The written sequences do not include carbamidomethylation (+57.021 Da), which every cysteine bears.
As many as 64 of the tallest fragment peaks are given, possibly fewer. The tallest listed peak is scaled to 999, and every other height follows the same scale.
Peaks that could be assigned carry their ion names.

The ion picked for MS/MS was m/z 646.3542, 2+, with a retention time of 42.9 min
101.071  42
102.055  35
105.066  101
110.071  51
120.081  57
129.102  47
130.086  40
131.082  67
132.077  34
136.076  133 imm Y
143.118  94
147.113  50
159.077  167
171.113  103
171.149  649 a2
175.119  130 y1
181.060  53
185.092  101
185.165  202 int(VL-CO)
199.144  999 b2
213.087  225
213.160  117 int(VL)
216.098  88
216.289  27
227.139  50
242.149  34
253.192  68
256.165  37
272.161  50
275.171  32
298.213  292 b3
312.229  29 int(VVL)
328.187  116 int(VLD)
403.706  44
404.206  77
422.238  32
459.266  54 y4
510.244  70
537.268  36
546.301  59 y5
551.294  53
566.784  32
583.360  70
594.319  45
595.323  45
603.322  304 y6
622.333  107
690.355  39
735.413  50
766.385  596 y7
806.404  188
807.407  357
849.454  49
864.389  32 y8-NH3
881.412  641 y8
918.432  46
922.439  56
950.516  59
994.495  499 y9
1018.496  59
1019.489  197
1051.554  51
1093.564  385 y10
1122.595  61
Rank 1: VVVLDYGSGNLR
Certainty: 99%
Monoisotopic mass: 1290.6932 Da | Intensity explained: 60% | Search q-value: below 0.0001 | Protein's organism: Frankia alni | Residues whose order the peaks leave open: G9-L11
Apparently also in the isolation window: SALPDPDTAFGAK/2 at m/z 645.32, with 147.113: y1 | 159.077: b2 | 272.161: b3 | 275.171: y3 | 422.238: y4 | 806.404: y8

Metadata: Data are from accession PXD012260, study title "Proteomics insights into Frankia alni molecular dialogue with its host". The sample under study is from Frankia alni ACN14a. Experimental condition: strain: ACN14a. The peptides come from proteins digested with trypsin. The mass spectrometer was Q Exactive.